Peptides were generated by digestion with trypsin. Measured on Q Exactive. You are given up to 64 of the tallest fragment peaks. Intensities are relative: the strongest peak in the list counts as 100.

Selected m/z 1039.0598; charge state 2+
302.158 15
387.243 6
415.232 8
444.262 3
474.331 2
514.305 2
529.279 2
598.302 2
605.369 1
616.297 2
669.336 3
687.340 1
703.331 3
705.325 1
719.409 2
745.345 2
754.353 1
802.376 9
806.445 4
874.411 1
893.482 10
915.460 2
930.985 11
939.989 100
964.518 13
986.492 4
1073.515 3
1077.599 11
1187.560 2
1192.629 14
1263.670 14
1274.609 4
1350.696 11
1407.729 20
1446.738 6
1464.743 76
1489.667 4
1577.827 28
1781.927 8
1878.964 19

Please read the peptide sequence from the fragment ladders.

Precursor m/z 1039.0598 at 2+ works out to 2076.105 Da neutral mass.

We read the y series from the C-terminus, starting from water plus a proton (19.018):
y? 474.331: +455.313 = a stretch of undetermined residues
y? 605.369: +131.038 = M
y? 719.409: +114.040 = N
y? 806.445: +87.036 = S
y? 893.482: +87.037 = S
y? 964.518: +71.036 = A
y? 1077.599: +113.081 = L/I
y? 1192.629: +115.030 = D
y? 1263.670: +71.041 = A
y? 1350.696: +87.026 = S
y? 1407.729: +57.033 = G
y? 1464.743: +57.014 = G
y? 1577.827: +113.084 = L/I
y? 1781.927: +204.100 = a gap that may be F + G (this step gives no order)
y? 1878.964: +97.037 = P
What is left from the last y ion to MH+: 198.15 = tentatively V + V

What the steps support is [198.15 Da]P[204.100 Da]LGGSADLASSNM[455.313 Da]; they leave the rest open. Any L could be I.

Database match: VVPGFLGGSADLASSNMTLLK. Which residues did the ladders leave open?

Gap 198.15 -> VV (198.137)
Gap 204.100 -> GF (204.090)
Gap 455.313 -> TLLK (455.311)
The peptide's calculated mass is 2076.093 Da.

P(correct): 99%
What each peak is: 939.989 y19^2 | 1464.743 y15 | 1577.827 y16 | 1407.729 y14 | 1878.964 y19 | 1192.629 y11 | 1263.670 y12 | 964.518 y9 | 1077.599 y10 | 1350.696 y13 | 930.985 y19-18^2 | 893.482 y8 | 415.232 internal-PGFL | 1781.927 y18 | 1446.738 y15-18 | 806.445 y7 | 474.331 y4 | 529.279 internal-PGFLGG | 719.409 y6 | 605.369 y5